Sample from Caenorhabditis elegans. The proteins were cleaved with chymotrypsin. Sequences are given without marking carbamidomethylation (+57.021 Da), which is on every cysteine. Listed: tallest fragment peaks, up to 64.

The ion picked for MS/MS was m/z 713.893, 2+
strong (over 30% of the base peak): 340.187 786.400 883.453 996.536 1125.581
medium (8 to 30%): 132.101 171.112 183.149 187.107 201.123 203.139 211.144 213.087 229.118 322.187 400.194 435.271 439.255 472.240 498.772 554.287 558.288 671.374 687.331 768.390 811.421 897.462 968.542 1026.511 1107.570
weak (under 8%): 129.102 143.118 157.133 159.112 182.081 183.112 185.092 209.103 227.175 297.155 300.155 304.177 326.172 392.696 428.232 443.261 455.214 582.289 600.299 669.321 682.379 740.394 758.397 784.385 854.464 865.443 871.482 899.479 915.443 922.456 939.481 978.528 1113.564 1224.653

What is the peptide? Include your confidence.
VSQKDLDPIEVAL
Estimated confidence: 0.99

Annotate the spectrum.
  132.101 y(1)
  203.139 y(2)
  187.107 b(2)
  443.261 b(4)
  558.288 b(5)
  671.374 b(6)
  786.400 b(7)
  883.453 b(8)
  996.536 b(9)
  498.772 b(9) 2+
  1125.581 b(10)
  1224.653 b(11)
  297.155 b(3)-H2O
  768.390 b(7)-H2O
  865.443 b(8)-H2O
  978.528 b(9)-H2O
  1107.570 b(10)-H2O
  554.287 b(10)-H2O 2+
  159.112 a(2)
  968.542 a(9)
  143.118 int VA-CO
  171.112 int VA
  183.149 int PI-CO
  185.092 int DP-CO
  201.123 int DL-CO
  211.144 int PI
  213.087 int DP
  229.118 int DL
  300.155 int EVA
  326.172 int LDP
  340.187 int PIE
  439.255 int LDPI
  455.214 int DPIE
  472.240 int KDLD

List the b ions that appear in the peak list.
b2, b4, b5, b6, b7, b8, b9, b10 and b11.